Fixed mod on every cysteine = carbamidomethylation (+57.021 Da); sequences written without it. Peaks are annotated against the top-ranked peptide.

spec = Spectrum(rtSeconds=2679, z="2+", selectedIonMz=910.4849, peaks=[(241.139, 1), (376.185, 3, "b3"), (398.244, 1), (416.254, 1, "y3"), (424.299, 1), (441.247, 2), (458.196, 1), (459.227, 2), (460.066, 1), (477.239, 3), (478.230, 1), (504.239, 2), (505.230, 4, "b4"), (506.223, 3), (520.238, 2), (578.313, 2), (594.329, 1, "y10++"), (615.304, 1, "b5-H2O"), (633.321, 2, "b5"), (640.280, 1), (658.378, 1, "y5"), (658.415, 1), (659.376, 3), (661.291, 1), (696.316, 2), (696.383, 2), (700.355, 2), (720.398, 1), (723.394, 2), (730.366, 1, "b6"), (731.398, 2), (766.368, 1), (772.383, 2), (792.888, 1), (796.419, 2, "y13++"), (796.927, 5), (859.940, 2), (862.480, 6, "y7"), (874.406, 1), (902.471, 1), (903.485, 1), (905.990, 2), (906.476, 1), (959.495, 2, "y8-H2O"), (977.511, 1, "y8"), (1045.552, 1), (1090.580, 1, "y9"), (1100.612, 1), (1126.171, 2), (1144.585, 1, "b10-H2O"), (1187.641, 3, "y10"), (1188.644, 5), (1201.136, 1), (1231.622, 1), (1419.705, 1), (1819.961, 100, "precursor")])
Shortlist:
* IDFEKPLDGFLELQR (0.99)
Modifications: none
Calculated mass: 1818.9516 Da
Share of listed intensity explained: 66%
Bond coverage: 9 of 14
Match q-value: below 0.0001
Protein match: TetR-family transcriptional regulator (CCNA_02691, A0A0H3CAH4)
Species: Caulobacter vibrioides
Observed mass: 1818.955 Da
Residues whose order the peaks leave open: I1-D2, G9-F10, L11-E12, L13-R15

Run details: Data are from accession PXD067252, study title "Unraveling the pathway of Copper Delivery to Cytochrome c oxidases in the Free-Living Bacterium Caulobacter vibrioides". This one is from Caulobacter vibrioides NA1000. Recorded for this sample: strain: NA1000; material: whole cells. Protein cleavage by trypsin. Instrument of acquisition: timsTOF Pro.